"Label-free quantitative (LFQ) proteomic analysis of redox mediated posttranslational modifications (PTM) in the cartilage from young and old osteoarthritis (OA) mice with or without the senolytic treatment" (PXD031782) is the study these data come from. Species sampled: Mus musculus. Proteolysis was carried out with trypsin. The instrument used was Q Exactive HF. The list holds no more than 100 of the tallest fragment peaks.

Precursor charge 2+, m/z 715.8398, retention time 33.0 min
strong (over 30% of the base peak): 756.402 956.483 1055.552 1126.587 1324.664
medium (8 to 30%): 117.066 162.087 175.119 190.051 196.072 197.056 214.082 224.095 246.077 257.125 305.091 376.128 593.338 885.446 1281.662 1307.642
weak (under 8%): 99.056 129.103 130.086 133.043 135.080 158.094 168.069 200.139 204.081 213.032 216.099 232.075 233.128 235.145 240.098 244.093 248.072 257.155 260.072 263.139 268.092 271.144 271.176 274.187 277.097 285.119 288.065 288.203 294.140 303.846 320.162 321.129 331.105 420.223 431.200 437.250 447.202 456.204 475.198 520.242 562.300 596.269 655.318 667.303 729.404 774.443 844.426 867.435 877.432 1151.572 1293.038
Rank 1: (+57.02)-SC(+57.02)AVAEYGVYVR (prob. 80%)
Neutral mass: 1429.665 Da
Fragment matches:
956.483: y8+
1126.587: y10+
1055.552: y9+
756.402: y6+
376.128: b3+
885.446: y7+
305.091: b2+
175.119: y1+
593.338: y5+
117.066: a1+
437.250: y3+
475.198: b4+
277.097: a2+
420.223: y3-NH3+
447.202: a4+
232.075: internal-C(+57.02)A
133.043: imm. C(cam)
274.187: y2+
263.139: internal-VY
235.145: internal-VY-CO
867.435: y7-H2O+
320.162: internal-YGV
204.081: internal-C(+57.02)A-CO
158.094: y1-NH3+